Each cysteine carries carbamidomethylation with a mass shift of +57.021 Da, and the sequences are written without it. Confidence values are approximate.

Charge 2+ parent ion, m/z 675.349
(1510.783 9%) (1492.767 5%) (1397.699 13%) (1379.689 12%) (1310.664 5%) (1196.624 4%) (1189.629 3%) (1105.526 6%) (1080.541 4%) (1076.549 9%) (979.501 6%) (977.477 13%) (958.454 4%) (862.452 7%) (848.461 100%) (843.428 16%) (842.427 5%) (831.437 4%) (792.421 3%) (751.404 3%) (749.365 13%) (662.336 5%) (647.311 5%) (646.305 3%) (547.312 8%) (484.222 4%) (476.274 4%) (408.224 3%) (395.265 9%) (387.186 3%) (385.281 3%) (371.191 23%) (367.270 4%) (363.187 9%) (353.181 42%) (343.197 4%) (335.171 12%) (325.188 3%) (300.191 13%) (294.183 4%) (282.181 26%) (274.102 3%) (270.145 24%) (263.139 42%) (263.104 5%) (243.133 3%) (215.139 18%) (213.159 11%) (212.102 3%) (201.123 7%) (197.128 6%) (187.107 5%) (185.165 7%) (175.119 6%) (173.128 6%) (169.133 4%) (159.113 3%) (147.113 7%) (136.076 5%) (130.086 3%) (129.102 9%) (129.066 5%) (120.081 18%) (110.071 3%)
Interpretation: [+27.9949]-IQTMPGFASTLR [90%]
Backbone bonds with an ion: 7 of 11
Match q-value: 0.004
Measured neutral mass: 1348.683 Da
Stretches of unproven order: I1-Q2, G6-F7, S9-L11
Fragment matches:
(1510.783 9%) [unknown] (1492.767 5%) [unknown] (1397.699 13%) [unknown] (1379.689 12%) [unknown] (1310.664 5%) [unknown] (1196.624 4%) [unknown] (1189.629 3%) [unknown] (1105.526 6%) [unknown] (1080.541 4%) [y10] (1076.549 9%) [unknown] (979.501 6%) [y9] (977.477 13%) [unknown] (958.454 4%) [unknown] (862.452 7%) [unknown] (848.461 100%) [y8] (843.428 16%) [unknown] (842.427 5%) [unknown] (831.437 4%) [y8-NH3] (792.421 3%) [unknown] (751.404 3%) [y7] (749.365 13%) [unknown] (662.336 5%) [unknown] (647.311 5%) [unknown] (646.305 3%) [unknown] (547.312 8%) [y5] (484.222 4%) [b4-H2O] (476.274 4%) [y4] (408.224 3%) [unknown] (395.265 9%) [unknown] (387.186 3%) [unknown] (385.281 3%) [unknown] (371.191 23%) [b3] (367.270 4%) [unknown] (363.187 9%) [unknown] (353.181 42%) [b3-H2O] (343.197 4%) [a3] (335.171 12%) [unknown] (325.188 3%) [unknown] (300.191 13%) [unknown] (294.183 4%) [unknown] (282.181 26%) [unknown] (274.102 3%) [unknown] (270.145 24%) [b2] (263.139 42%) [unknown] (263.104 5%) [unknown] (243.133 3%) [unknown] (215.139 18%) [unknown] (213.159 11%) [unknown] (212.102 3%) [unknown] (201.123 7%) [unknown] (197.128 6%) [unknown] (187.107 5%) [unknown] (185.165 7%) [unknown] (175.119 6%) [y1] (173.128 6%) [unknown] (169.133 4%) [unknown] (159.113 3%) [unknown] (147.113 7%) [unknown] (136.076 5%) [unknown] (130.086 3%) [unknown] (129.102 9%) [unknown] (129.066 5%) [unknown] (120.081 18%) [immonium F] (110.071 3%) [unknown]

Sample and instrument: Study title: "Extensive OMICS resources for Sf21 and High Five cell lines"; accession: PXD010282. The study covers Spodoptera frugiperda and Trichoplusia ni. Conditions of this sample: strain: Sf21; material: cells; extract: tryptic peptides, high pH reversed-phase prefractionated; method: MaxQuant Andromeda peak list, HCD FTMS. Proteolysis was carried out with trypsin. Note that fragments of known charge are reported as if singly charged.